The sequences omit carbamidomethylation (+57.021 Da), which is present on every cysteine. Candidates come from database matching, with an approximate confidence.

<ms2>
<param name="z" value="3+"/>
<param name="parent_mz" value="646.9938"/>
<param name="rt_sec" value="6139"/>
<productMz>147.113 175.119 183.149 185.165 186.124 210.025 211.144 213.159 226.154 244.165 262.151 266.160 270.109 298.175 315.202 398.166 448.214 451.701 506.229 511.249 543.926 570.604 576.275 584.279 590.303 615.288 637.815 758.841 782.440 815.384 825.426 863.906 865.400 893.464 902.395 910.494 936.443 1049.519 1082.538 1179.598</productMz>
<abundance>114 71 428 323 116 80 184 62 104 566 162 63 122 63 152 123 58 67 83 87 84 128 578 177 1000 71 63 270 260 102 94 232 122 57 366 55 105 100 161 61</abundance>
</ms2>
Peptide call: LVPLSFDHKPNNEGESR
Chance of being right: 99%
Mods: none
Chemical formula: C84H131N25O28
Monoisotopic mass: 1937.9595 Da
Error: +0.0 ppm
Bonds covered: 8 of 16
Protein match: protein-serine/threonine phosphatase (TRIADDRAFT_25999, B3RXN7)
Residues: 146-162
Measured neutral mass: 1937.960 Da
Annotation:
- y1+ +R, 175.119
- y2+ +S, 262.151
- y4+ +GE, 448.214
- y8+, 902.395
- y8++, 451.701
- y10++ +HK, 584.279
- y13++ +SFD, 758.841
- y14++ +L, 815.384
- y14+++, 543.926
- y15++ +P, 863.906
- y15+++, 576.275
- b2+ +LV, 213.159
- a2+, 185.165
- internal-PLS, 298.175
Likely interfering peptide: IPGDQPEQIAPK, charge 2, m/z 646.85; its peaks: y1+ 147.113, b2+ 211.144, y2+ 244.165, y3+ 315.202, b5+ 511.249, y7+ 782.440, b8+ 865.400, y8+ 910.494, b10+ 1049.519, y11+ 1179.598

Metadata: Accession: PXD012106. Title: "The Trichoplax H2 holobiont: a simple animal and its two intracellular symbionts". Species sampled: Trichoplax sp. H2. Recorded for this sample: material: whole animals. enzyme=trypsin. Spectra from Q Exactive, fragmentation method HCD.